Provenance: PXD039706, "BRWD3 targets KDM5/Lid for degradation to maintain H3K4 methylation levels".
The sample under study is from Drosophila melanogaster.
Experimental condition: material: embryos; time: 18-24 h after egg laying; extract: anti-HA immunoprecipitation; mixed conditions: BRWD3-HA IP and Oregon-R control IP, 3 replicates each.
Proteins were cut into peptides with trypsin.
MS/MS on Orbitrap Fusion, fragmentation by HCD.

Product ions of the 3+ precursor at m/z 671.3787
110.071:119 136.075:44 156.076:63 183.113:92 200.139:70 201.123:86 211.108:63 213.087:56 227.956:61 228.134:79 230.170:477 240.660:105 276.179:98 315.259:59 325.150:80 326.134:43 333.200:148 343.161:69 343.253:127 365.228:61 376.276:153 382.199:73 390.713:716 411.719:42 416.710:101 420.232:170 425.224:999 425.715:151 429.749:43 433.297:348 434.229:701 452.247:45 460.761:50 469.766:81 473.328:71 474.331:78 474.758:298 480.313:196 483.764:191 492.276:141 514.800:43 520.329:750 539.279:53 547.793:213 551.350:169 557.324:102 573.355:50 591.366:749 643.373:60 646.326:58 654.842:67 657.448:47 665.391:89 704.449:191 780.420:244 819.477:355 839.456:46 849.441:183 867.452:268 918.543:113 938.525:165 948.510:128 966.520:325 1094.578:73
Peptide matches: {"(tmt)-IHANDSVQVDIASGK(tmt)": "99%"}
Mods: a TMT 6/10/11-plex tag on the N-terminus and a TMT 6/10/11-plex tag on K15
Molecular formula: C81[13C]8H148N22[15N]2O28
Calculated monoisotopic mass: 2011.1104 Da
Error: +1.9 ppm
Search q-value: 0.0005
Taxon: Drosophila melanogaster
Neutral mass: 2011.114 Da
Cleavage: one end was not made by the enzyme
Order taken from the database: none
Ion assignments:
ion	m/z
b(6)-H2O^2+	425.224
y(3)	520.329
y(4)	591.366
b(5)^2+	390.713
b(6)^2+	434.229
intact tag	230.170
y(6)	819.477
y(2)	433.297
b(7)	966.520
b(7)-H2O^2+	474.758
b(6)	867.452
b(5)	780.420
b(8)^2+	547.793
b(2)	480.313
b(7)^2+	483.764
y(5)	704.449
b(6)-H2O	849.441
b(3)	551.350
a(7)	938.525
y(1)	376.276
b(6)-NH3^2+	425.715
b(4)^2+	333.200
b(7)-H2O	948.510
b(1)	343.253
immonium H	110.071
y(7)	918.543
b(2)^2+	240.660
b(3)^2+	276.179
b(4)	665.391
internal VQ	228.134
b(5)-NH3^2+	382.199
b(8)	1094.578
internal VQ-CO	200.139
internal QVD	343.161
b(10)^2+	654.842
a(1)	315.259
b(10)-NH3^2+	646.326
b(8)-NH3^2+	539.279
y(4)-H2O	573.355
a(6)	839.456
y(8)-H2O^2+	514.800